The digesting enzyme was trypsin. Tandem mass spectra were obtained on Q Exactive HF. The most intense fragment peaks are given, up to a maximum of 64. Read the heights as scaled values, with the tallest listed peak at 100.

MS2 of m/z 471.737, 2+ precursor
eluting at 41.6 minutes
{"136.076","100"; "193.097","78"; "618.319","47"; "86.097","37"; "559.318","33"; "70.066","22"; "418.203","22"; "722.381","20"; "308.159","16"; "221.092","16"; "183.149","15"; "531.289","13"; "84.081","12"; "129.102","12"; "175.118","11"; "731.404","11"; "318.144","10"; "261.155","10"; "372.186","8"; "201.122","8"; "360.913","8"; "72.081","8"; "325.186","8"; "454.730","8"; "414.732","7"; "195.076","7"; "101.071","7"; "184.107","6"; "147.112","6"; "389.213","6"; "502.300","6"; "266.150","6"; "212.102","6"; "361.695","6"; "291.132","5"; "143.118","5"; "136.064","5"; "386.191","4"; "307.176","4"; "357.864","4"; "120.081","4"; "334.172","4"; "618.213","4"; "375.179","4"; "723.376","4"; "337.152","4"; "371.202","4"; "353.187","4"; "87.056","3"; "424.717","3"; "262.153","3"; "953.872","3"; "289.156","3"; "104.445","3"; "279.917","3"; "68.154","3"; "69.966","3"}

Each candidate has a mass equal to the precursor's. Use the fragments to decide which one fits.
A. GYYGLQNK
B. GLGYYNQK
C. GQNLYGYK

GYYGLQNK (A).

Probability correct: 99%
Interpreted peaks: 84.081 -> imm K-17 | 86.097 -> imm L/I | 87.056 -> imm N | 101.071 -> imm Q | 129.102 -> y1-18 | 136.076 -> imm Y | 147.112 -> y1 | 193.097 -> a2 | 221.092 -> b2 | 261.155 -> y2 | 334.172 -> int(YGL) | 361.695 -> y6^2+ | 371.202 -> y3-18 | 372.186 -> y3-17 | 389.213 -> y3 | 502.300 -> y4 | 559.318 -> y5 | 722.381 -> y6
Probable second peptide in the scan: NPISINER [z=2] - 175.118 -> y1 | 212.102 -> b2 | 325.186 -> b3 | 418.203 -> y3 | 531.289 -> y4 | 618.319 -> y5 | 731.404 -> y6